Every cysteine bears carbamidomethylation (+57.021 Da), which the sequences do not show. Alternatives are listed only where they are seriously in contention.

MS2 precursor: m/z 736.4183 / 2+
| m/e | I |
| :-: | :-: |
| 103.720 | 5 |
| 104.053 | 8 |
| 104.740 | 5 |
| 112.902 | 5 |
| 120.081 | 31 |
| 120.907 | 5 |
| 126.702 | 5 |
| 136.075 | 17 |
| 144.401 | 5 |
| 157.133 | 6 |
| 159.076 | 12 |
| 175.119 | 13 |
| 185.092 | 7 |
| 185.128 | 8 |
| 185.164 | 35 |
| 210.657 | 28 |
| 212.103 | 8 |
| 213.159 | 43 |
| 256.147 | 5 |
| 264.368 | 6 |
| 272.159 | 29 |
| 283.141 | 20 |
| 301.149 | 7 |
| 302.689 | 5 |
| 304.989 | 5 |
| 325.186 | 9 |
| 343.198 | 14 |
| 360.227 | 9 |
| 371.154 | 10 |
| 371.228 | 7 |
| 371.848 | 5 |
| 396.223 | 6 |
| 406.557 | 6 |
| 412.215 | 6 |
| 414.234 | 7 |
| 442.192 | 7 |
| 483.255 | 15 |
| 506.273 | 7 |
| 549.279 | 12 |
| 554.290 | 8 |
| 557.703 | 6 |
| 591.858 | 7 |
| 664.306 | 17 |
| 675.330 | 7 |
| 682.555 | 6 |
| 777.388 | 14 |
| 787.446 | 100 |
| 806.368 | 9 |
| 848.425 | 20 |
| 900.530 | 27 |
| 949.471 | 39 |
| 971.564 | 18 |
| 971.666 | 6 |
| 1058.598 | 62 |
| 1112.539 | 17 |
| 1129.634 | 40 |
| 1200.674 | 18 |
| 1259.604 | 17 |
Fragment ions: y1 = 175.119, y4 = 506.273, y7 = 787.446, y8 = 900.530, y9 = 971.564, y10 = 1058.598, y11 = 1129.634, y12 = 1200.674, b2 = 159.076, b3 = 272.159, b4 = 343.198, b5 = 414.234, b4-H2O = 325.186, b5-H2O = 396.223, b6-H2O = 483.255, b7-H2O = 554.290, internal AL-CO = 157.133, internal AL = 185.128, internal AASA = 301.149, Imm-M = 104.053
Leading candidate: SALAASALPALIMSR (very high, 99%)
Modifications: none; Formula: C64H114N18O19S; Calculated mass: 1470.8228 Da; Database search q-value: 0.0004; Source protein: 60S ribosomal protein L4-like (LOC116300912, A0A6P8IGA8); Peptide ends: one end was not made by the enzyme

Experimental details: The sample under study is from Actinia fragacea. Recorded for this sample: material: nematocysts; extract: SDT buffer protein extract, trypsin digest. For digestion, trypsin was used. Analysis was carried out on Q Exactive HF.